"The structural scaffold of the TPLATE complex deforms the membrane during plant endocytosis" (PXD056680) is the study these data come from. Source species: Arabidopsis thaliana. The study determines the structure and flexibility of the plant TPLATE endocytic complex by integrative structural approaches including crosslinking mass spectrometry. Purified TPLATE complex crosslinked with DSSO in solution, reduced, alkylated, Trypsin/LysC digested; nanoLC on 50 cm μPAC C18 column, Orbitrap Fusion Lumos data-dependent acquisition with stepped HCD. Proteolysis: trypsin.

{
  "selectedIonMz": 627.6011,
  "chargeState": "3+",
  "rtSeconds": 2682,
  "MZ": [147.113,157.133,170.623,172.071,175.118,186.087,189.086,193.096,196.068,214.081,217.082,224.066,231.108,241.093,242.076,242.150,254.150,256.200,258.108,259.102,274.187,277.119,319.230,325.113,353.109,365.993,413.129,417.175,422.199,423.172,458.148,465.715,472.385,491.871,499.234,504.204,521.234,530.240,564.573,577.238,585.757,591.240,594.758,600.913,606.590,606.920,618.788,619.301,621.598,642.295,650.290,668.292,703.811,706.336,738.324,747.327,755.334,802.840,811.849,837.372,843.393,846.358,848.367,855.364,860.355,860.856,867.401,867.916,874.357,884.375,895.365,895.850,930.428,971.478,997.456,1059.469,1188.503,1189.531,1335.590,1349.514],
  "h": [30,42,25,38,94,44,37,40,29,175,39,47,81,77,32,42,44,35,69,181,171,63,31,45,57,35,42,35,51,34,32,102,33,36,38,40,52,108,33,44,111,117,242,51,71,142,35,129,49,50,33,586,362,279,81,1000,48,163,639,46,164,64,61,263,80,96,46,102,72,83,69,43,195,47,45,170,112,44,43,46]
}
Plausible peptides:
1. (+57.02)-NSESAFEESHSSEEVR 0.85
Modifications: carbamidomethylation on the N-terminus | Chemical formula: C75H113N23O34 | Matched intensity: 70% | Precursor neutral mass: 1879.781 Da | Stretches of unproven order: none
What each peak is:
y(1): 175.118
y(2): 274.187
y(5): 619.301
y(6): 706.336
y(7): 843.393
y(7)++: 422.199
y(8): 930.428
y(8)++: 465.715
y(9): 1059.469
y(9)++: 530.240
y(10): 1188.503
y(10)++: 594.758
y(11): 1335.590
y(11)++: 668.292
y(12)++: 703.811
y(13)++: 747.327
y(14)++: 811.849
y(15)++: 855.364
b(1): 172.071
b(2): 259.102
b(12): 1349.514
y(9)-H2O++: 521.234
y(10)-H2O++: 585.757
y(13)-H2O++: 738.324
y(14)-H2O++: 802.840
y(15)-H2O++: 846.358
b(2)-H2O: 241.093
b(2)-NH3: 242.076
b(4)-NH3: 458.148
a(2): 231.108
p-H2O+++: 621.598
internal-SE-CO: 189.086
internal-SE: 217.082
internal-FE: 277.119